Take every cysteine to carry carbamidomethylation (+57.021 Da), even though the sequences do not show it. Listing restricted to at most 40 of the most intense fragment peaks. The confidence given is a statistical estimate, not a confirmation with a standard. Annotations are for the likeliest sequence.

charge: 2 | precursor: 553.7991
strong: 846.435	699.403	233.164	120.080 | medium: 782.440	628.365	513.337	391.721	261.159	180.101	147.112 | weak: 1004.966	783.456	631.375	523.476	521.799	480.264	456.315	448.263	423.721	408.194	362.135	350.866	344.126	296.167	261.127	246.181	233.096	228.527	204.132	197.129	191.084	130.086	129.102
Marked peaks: 147.112 = y1 | 246.181 = y2 | 456.315 = y4 | 513.337 = y5 | 628.365 = y6 | 699.403 = y7 | 846.435 = y8 | 423.721 = y8++ | 480.264 = y9++ | 261.159 = b2 | 408.194 = b3 | 129.102 = y1-H2O | 130.086 = y1-NH3 | 782.440 = y8-CH4SO | 391.721 = y8-CH4SO++ | 448.263 = y9-CH4SO++ | 233.164 = a2 | 521.799 = precursor-CH4SO++ | 261.127 = int(LM(ox)) | 120.080 = F immonium
Proposed sequence: FLM(ox)AN(deam)GPLVK (confidence 99%)
PTMs: oxidation on M3 and deamidation on N5 | From protein: Rab GDP dissociation inhibitor (gdi-1, Q2V4S2) | Residues: 81-90 | Taxon: Caenorhabditis elegans

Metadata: The biological source of the sample is Caenorhabditis elegans. Conditions of this sample: material: embryos; treatment: heat stress (26 °C); extract: GFP-Trap immunoprecipitation. The proteins were cleaved with trypsin. Data were collected with HCD fragmentation on Orbitrap Exploris 480.